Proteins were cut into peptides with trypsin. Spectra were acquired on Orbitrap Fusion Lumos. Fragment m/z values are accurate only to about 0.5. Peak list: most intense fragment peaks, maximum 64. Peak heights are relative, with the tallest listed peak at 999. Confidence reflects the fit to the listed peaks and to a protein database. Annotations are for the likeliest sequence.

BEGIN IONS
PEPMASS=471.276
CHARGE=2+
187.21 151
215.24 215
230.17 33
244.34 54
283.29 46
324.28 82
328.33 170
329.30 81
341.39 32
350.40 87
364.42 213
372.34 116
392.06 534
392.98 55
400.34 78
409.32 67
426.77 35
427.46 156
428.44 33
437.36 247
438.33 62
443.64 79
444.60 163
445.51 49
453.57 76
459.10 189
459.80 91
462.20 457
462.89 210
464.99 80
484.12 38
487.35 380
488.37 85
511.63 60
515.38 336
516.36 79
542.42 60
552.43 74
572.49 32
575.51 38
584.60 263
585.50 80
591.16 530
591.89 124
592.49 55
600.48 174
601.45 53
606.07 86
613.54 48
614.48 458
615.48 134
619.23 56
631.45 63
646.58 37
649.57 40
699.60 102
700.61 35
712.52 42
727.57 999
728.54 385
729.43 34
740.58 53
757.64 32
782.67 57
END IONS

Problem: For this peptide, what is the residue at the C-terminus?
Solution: Arginine (R)

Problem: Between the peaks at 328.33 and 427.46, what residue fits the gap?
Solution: Taking the difference yields 99.13, in agreement with valine (V), residue mass 99.07.

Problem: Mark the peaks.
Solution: 329.30 is y3 +PGR, 400.34 is y4 +A, 515.38 is y5 +D, 614.48 is y6 +V, 727.57 is y7 +I, 364.42 is y7^2, 215.24 is b2 +TI, 328.33 is b3 +I, 427.46 is b4 +V, 542.42 is b5 +D, 613.54 is b6 +A, 409.32 is b4-H2O, 187.21 is a2, 462.20 is precursor-H2O^2, 428.44 is b4+i, 516.36 is y5+i, 615.48 is y6+i, 728.54 is y7+i

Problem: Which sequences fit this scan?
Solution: TIIVDAPGR (0.98)

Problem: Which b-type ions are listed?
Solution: b2, b3, b4, b5 and b6.